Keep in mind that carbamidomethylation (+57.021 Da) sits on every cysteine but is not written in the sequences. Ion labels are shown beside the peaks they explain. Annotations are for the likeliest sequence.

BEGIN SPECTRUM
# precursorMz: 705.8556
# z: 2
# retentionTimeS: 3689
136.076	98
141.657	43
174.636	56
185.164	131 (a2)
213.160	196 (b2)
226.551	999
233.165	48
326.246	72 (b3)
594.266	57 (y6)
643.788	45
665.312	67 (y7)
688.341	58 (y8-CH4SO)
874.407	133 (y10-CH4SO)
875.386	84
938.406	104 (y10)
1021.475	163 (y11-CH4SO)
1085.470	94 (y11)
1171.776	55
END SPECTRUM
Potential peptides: {"VLIFGESAGGGM[Oxidation]TR": "90%"}
Modifications: oxidation on M12
Elemental formula: C60H99N17O20S
Share of listed intensity explained: 43%
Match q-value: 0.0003
Precursor neutral mass: 1409.697 Da
Residues the ladder does not order: V1-L2, G5-S7, G9-R14

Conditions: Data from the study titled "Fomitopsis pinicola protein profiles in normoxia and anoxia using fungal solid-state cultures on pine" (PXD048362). Source organism: Fomitopsis pinicola. Enzyme used for proteolysis: trypsin. Run on Orbitrap Exploris 480.